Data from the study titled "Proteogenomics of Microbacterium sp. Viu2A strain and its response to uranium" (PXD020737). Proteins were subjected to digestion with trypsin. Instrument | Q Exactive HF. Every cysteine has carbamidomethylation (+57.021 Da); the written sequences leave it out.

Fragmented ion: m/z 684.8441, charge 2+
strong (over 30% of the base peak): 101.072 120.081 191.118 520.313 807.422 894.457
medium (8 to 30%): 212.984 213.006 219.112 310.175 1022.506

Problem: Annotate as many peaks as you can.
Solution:
mz,ion
310.175,y(2) +YK
520.313,y(4) +PI
807.422,y(7) +ASE
894.457,y(8) +S
1022.506,y(9) +Q
219.112,b(2) +FA
191.118,a(2)
101.072,Imm-Q
120.081,Imm-F

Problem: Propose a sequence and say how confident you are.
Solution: FAQQSASEPIYK
P(correct): 99%

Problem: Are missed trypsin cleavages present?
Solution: No missed cleavages.

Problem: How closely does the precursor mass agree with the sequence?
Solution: The computed m/z is 684.8433; the error is therefore +1.1 ppm.